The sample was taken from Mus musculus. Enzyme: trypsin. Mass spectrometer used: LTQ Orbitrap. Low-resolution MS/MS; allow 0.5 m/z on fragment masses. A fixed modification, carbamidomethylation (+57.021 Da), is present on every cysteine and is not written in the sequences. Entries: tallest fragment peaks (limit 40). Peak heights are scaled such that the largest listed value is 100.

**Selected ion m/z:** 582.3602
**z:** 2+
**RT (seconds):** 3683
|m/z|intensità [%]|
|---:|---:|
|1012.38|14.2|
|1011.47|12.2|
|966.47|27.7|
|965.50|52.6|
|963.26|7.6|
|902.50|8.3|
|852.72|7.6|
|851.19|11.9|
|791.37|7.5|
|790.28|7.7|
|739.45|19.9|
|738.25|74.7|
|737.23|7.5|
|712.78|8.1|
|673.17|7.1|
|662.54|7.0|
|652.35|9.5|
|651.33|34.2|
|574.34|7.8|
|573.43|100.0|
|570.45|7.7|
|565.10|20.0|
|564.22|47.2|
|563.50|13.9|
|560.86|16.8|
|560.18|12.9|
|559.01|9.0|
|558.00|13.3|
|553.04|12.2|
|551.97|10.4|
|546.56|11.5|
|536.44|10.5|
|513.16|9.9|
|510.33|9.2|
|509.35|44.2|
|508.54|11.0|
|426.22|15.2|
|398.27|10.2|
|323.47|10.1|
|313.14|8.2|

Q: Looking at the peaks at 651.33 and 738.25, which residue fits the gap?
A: A gap of 86.92 fits serine (S), residue mass 87.03.

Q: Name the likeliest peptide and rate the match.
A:
  VVNISSLQGLK[Label:13C(6)] (prob. 99%)

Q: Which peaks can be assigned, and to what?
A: 573.43: prec-H2O^2+, 738.25: y7, 965.50: y9, 564.22: y5, 651.33: y6, 966.47: y9 isotope, 565.10: y5 isotope, 739.45: y7 isotope, 426.22: b4, 1011.47: b10, 851.19: y8, 398.27: a4, 513.16: b5, 652.35: y6 isotope, 313.14: b3

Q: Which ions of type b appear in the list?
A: b3, b4, b5 and b10.

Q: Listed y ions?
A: y5, y6, y7, y8 and y9.